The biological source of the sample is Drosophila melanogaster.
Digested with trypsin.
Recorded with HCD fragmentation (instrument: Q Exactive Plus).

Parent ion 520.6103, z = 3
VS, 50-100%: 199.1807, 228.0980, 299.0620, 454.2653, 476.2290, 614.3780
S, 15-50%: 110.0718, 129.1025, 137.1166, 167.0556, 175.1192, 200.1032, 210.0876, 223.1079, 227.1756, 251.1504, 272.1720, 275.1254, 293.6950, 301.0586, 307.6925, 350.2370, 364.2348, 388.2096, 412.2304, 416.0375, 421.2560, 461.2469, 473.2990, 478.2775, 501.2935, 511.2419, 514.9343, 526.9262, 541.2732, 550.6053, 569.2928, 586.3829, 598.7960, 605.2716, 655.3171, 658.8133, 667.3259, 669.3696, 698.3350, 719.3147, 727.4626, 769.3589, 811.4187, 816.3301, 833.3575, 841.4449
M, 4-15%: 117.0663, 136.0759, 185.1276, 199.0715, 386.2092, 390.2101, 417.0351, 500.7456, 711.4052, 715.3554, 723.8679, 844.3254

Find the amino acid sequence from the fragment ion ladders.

Converting the precursor at m/z 520.6103 (3+) to neutral mass gives 1558.809 Da.

y ladder from the C-terminus, baseline water + proton = 19.018:
y1 175.1192: +156.1014 = R
y2 272.1720: +97.0528 = P
y4 476.2290: +204.0570 = a gap that may be G + M(+15.99) (this step gives no order)
y5 605.2716: +129.0426 = E
y6 719.3147: +114.0431 = N
y7 833.3575: +114.0428 = N
MH+ exceeds the last y ion by 726.46, corresponding to an unread stretch

b ladder as read from the N-terminus, with a proton (1.007) as the base:
b2 227.1756: +226.1683 = perhaps L/I + L/I
b3 364.2348: +137.0592 = H
b4 501.2935: +137.0587 = H
b5 614.3780: +113.0845 = L/I
b6 727.4626: +113.0846 = L/I

The steps fix (226.1683 Da)HHLLNNE(204.0570 Da)PR, where a mass stands for residues that they leave open. Leu and Ile weigh the same, so both are written L.

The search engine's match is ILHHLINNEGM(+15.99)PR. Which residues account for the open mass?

The gap of 226.1683 is IL, calculated 226.168.
The gap of 204.0570 is GM(+15.99), calculated 204.057.
The peptide's calculated mass is 1558.804 Da.

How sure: confident, 99%
Peak annotations:
110.0718 → imm. H
175.1192 → y1
199.1807 → a2
227.1756 → b2
251.1504 → b4 2+
272.1720 → y2
275.1254 → internal-HH
307.6925 → b5 2+
364.2348 → b3
388.2096 → internal-LHH
412.2304 → y4-CH4SO
421.2560 → b7 2+
473.2990 → a4
476.2290 → y4
478.2775 → b8 2+
501.2935 → b4
514.9343 → precursor-NH3 3+
541.2732 → y5-CH4SO
586.3829 → a5
598.7960 → y10 2+
605.2716 → y5
614.3780 → b5
655.3171 → y6-CH4SO
658.8133 → y11-NH3 2+
667.3259 → y11 2+
715.3554 → y12-NH3 2+
719.3147 → y6
723.8679 → y12 2+
727.4626 → b6
769.3589 → y7-CH4SO
816.3301 → y7-NH3
833.3575 → y7